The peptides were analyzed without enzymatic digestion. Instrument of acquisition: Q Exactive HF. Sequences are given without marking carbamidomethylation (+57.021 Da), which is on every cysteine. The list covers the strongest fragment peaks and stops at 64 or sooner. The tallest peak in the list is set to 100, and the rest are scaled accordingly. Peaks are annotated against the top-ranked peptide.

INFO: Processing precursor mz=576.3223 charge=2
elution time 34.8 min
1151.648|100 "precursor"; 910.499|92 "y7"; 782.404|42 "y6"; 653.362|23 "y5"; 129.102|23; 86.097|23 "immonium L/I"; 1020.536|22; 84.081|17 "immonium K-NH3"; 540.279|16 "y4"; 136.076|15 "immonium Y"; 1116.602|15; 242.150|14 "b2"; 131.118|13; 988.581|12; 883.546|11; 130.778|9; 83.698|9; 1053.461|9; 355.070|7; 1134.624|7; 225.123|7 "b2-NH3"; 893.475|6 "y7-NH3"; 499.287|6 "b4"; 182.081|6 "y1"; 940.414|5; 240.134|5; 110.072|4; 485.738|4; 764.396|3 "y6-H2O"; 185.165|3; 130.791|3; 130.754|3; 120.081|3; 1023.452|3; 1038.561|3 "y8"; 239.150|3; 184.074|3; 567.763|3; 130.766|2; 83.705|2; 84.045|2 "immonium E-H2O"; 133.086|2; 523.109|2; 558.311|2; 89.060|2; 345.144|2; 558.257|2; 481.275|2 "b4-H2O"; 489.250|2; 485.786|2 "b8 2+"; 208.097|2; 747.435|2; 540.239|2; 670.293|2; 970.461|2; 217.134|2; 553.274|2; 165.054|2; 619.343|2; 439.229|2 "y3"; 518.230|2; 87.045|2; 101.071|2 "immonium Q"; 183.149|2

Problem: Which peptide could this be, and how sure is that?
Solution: LQKEITTRY, 99%